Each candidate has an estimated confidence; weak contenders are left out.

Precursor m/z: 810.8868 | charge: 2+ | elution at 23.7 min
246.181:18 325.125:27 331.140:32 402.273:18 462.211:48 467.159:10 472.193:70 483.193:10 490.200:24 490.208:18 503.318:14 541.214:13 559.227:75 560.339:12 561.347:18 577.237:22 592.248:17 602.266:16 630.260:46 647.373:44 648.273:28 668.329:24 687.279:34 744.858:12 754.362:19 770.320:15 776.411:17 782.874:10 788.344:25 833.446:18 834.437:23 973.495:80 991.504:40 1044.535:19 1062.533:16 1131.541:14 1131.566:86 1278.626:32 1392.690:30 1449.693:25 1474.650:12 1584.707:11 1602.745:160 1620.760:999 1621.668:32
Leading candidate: GGGGGGFS(-h2o)AGTGESGTGVVK, probability 70%; GGGGGGFSAGT(-h2o)GESGTGVVK, probability 20%
These differ only in where the modification sits.
From protein: Cold shock protein (cspC, D9HP82) | Species: Caulobacter vibrioides | Observed mass: 1619.759 Da
What each peak is, taking the likeliest candidate:
246.181  y2
402.273  y4
503.318  y5
560.339  y6
647.373  y7
776.411  y8
833.446  y9
991.504  y11
1062.533  y12
1131.566  y13
1278.626  y14
668.329  y15^2
1392.690  y16
1449.693  y17
490.208  b7
559.227  b8
630.260  b9
687.279  b10
788.344  b11
1474.650  b19
973.495  y11-H2O
1044.535  y12-H2O
744.858  y18-H2O^2
325.125  b6-H2O
472.193  b7-H2O
541.214  b8-H2O
770.320  b11-H2O
462.211  a7
602.266  a9
1620.760  precursor
331.140  internal GGFS(-h2o)

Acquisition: The sample under study is from Caulobacter vibrioides NA1000. Sample conditions: strain: NA1000; material: whole cells. Protein cleavage by trypsin. Instrument | timsTOF Pro.